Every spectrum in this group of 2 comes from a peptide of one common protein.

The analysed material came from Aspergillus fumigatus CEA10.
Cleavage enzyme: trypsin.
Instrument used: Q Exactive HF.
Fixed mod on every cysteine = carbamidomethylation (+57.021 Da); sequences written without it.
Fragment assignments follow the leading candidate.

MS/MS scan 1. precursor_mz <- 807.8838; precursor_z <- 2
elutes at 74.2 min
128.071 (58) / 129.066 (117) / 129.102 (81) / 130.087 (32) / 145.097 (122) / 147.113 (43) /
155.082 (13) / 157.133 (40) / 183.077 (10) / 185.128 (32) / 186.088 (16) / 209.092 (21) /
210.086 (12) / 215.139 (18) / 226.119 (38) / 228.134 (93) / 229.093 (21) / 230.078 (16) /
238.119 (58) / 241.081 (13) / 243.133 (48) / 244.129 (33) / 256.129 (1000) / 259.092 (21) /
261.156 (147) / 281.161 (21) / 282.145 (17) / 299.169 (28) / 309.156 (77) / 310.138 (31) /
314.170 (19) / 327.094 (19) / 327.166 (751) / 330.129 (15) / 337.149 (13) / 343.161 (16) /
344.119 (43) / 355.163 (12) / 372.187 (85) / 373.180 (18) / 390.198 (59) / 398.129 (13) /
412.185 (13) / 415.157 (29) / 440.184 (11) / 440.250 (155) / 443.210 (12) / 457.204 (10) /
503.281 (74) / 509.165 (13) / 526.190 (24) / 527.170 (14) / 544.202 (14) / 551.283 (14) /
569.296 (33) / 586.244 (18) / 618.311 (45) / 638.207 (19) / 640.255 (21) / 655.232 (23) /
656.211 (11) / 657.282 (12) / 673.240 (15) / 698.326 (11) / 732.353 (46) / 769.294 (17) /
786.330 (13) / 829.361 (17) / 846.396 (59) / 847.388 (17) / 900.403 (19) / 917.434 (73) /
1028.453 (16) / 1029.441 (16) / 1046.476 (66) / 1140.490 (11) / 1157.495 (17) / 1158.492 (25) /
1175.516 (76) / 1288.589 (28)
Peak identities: 147.11 (y1), 261.16 (y2), 390.20 (y3), 503.28 (y4), 618.31 (y5), 732.35 (y6), 846.40 (y7), 917.43 (y8), 1046.48 (y9), 1175.52 (y10), 1288.59 (y11), 128.07 (b1), 256.13 (b2), 327.17 (b3), 440.25 (b4), 569.30 (b5), 698.33 (b6), 129.10 (y1-H2O), 130.09 (y1-NH3), 244.13 (y2-NH3), 372.19 (y3-H2O), 829.36 (y7-NH3), 900.40 (y8-NH3), 1028.45 (y9-H2O), 1029.44 (y9-NH3), 1157.50 (y10-H2O), 1158.49 (y10-NH3), 238.12 (b2-H2O), 309.16 (b3-H2O), 310.14 (b3-NH3), 551.28 (b5-H2O), 228.13 (a2), 299.17 (a3), 157.13 (internal AL-CO), 185.13 (internal AL), 186.09 (internal AN), 215.14 (internal LE-CO), 229.09 (internal NN), 230.08 (internal ND), 241.08 (internal EE-H2O), 243.13 (internal LE), 259.09 (internal EE), 314.17 (internal ALE), 330.13 (internal EEA), 343.16 (internal NDL), 344.12 (internal NND), 415.16 (internal ANND), 443.21 (internal ALEE), 457.20 (internal NNDL)
Peptide candidates:
  (fo)-VQALEEANNDLENK | fairly high, 90%

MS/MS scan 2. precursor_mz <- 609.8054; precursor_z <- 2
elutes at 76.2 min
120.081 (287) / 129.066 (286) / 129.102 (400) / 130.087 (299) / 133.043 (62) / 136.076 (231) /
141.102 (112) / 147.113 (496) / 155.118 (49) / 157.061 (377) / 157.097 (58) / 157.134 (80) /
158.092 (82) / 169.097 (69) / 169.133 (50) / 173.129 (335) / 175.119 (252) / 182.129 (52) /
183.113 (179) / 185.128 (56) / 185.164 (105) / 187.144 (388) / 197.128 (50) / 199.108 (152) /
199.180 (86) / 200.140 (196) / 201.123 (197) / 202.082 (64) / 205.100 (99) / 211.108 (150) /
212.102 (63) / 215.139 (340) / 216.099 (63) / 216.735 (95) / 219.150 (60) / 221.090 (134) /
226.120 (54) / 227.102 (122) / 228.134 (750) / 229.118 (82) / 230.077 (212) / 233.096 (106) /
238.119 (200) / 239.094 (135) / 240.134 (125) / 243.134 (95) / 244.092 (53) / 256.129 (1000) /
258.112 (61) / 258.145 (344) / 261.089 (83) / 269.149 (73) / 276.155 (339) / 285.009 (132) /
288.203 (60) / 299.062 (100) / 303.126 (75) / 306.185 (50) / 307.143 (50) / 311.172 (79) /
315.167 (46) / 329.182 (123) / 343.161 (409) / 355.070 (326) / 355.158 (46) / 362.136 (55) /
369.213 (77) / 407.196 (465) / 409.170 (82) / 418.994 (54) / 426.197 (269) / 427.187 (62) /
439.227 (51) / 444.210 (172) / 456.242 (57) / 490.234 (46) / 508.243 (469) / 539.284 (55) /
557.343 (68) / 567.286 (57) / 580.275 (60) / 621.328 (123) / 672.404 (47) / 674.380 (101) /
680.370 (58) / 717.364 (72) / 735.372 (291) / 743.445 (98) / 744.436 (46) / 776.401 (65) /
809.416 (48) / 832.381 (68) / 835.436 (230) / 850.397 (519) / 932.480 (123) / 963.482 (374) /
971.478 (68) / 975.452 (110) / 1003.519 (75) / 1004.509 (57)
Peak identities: 147.11 (y1), 276.16 (y2), 407.20 (y3), 508.24 (y4), 621.33 (y5), 735.37 (y6), 850.40 (y7), 963.48 (y8), 157.06 (b1), 256.13 (b2), 369.21 (b3), 129.10 (y1-H2O), 130.09 (y1-NH3), 258.15 (y2-H2O), 490.23 (y4-H2O), 717.36 (y6-H2O), 832.38 (y7-H2O), 238.12 (b2-H2O), 580.28 (b5-H2O), 129.07 (a1), 228.13 (a2), 187.14 (internal LT-CO), 197.13 (internal LT-H2O), 201.12 (internal LD-CO), 202.08 (internal DN-CO), 205.10 (internal TM-CO), 215.14 (internal LT), 229.12 (internal LD), 230.08 (internal DN), 233.10 (internal TM), 261.09 (internal ME), 311.17 (internal NLT-H2O), 329.18 (internal NLT), 343.16 (internal LDN), 362.14 (internal TME), 444.21 (internal DNLT), 456.24 (internal LDNL)
Peptide candidates:
  (fo)-QVLDNLTMEK | fairly high, 90%

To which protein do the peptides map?
Keratin, type I cytoskeletal 9 (KRT9, P35527, Homo sapiens).

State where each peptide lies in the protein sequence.
VQALEEANNDLENK (171-184), QVLDNLTMEK (262-271).

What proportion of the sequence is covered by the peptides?
They cover 4% of the protein, 24 of its 623 residues.